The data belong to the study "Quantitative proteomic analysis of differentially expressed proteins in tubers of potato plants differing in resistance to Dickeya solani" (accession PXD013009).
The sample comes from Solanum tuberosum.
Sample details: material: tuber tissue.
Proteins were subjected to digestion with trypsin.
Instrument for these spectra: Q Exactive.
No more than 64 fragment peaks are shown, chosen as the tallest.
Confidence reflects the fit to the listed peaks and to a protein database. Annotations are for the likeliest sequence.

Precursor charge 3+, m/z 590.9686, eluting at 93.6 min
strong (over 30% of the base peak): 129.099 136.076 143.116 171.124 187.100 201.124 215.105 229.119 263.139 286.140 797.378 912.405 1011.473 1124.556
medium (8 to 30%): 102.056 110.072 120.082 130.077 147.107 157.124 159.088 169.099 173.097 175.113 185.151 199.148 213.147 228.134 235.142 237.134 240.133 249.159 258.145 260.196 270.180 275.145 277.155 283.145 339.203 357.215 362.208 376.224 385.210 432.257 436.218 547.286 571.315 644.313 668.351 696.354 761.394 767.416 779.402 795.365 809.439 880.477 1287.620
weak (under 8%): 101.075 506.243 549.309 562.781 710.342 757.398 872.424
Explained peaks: 432.257 -> y3 +KER, 547.286 -> y4 +D, 710.342 -> y5 +Y, 797.378 -> y6 +S, 912.405 -> y7 +D, 1011.473 -> y8 +V, 506.243 -> y8²⁺, 1124.556 -> y9 +L, 562.781 -> y9²⁺, 1287.620 -> y10 +Y, 644.313 -> y10²⁺, 215.105 -> b2 +VD, 286.140 -> b3 +A, 385.210 -> b4 +V, 258.145 -> a3, 357.215 -> a4, 270.180 -> int(AVV), 362.208 -> int(VVY), 376.224 -> int(VYL), 102.056 -> imm(E), 136.076 -> imm(Y)
Top candidate: VDAVVYLVDSYDKER [99%]
Mods: none
Chemical formula: C79H123N19O27
Calculated mass: 1769.8836 Da
Bonds covered: 11 of 14
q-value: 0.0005
Source protein: Uncharacterized protein (KY290_002679, A0ABQ7WQS2)
Species: Solanum tuberosum
Precursor neutral mass: 1769.884 Da
Order taken from the database: V1-D2, K13-R15